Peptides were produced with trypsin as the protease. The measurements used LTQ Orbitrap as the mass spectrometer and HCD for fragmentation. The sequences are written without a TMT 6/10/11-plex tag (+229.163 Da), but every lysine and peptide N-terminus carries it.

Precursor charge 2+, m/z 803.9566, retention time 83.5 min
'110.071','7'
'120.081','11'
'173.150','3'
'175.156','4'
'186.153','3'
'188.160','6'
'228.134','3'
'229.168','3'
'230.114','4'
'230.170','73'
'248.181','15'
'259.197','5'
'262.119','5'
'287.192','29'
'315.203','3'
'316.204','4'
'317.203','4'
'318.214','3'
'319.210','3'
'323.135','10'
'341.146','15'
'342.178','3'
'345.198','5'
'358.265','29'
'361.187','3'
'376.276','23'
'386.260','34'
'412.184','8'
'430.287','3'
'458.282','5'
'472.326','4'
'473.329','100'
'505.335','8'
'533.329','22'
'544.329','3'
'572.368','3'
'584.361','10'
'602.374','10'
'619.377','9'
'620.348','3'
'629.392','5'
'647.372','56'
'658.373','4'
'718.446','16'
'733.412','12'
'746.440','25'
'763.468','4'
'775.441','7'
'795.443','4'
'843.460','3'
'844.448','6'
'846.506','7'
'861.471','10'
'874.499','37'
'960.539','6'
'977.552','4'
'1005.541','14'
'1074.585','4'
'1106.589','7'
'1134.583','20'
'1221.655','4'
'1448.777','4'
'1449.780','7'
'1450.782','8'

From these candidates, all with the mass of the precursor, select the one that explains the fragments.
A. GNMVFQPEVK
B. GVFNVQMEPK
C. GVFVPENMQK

B.

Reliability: almost certain, 99%
Ions assigned: 473.329 is y2 | 230.170 is intact tag | 647.372 is b4 | 874.499 is b6 | 386.260 is b2 | 358.265 is a2 | 287.192 is b1 | 746.440 is b5 | 376.276 is y1 | 533.329 is b3 | 1134.583 is b8 | 718.446 is a5 | 1005.541 is b7 | 733.412 is y4 | 120.081 is immonium F | 584.361 is y3-H2O | 602.374 is y3 | 861.471 is y5 | 619.377 is a4 | 505.335 is a3 | 846.506 is a6 | 1106.589 is a8 | 844.448 is y5-NH3 | 960.539 is y6 | 259.197 is a1 | 262.119 is FN internal | 795.443 is precursor-NH3++ | 1074.585 is y7 | 1221.655 is y8 | 977.552 is a7 | 361.187 is VFN internal | 843.460 is y5-H2O | 228.134 is VQ internal | 342.178 is NVQ internal